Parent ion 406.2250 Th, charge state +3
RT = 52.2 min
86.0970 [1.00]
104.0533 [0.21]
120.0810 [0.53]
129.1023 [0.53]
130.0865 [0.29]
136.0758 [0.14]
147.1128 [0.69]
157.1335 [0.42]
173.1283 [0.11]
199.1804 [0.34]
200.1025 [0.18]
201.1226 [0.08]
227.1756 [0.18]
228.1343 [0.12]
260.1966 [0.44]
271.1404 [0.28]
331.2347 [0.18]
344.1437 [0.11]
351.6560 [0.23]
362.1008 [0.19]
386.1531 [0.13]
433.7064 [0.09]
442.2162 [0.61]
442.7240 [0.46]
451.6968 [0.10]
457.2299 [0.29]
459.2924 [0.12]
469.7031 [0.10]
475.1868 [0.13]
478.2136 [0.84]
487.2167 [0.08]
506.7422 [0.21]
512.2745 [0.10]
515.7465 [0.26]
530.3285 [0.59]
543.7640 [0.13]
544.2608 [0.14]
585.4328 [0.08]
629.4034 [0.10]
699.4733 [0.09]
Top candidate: LIDDMVAQAIK
ID confidence: 99%
Mods: none
Formula: C53H93N13O17S
Intensity explained: 54%
Bonds covered: 8 of 10
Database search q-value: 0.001
Taxon: Psylliodes chrysocephalus
Identified fragments: 86.10 imm L/I; 104.05 imm M; 129.10 y1-H2O; 130.09 y1-NH3; 147.11 y1; 199.18 a2; 200.10 int. AQ; 227.18 b2; 260.20 y2; 271.14 int. AQA; 331.23 y3; 344.14 int. IDD; 362.10 int. DDM; 457.23 b4; 459.29 y4; 475.19 int. IDDM; 530.33 y5; 629.40 y6

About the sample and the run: The origin of the sample is Psylliodes chrysocephalus. Sample conditions: material: whole body, adult females (pool of 4). Digestion of the proteins employed trypsin. Tandem mass spectra were obtained on Q Exactive by means of HCD fragmentation.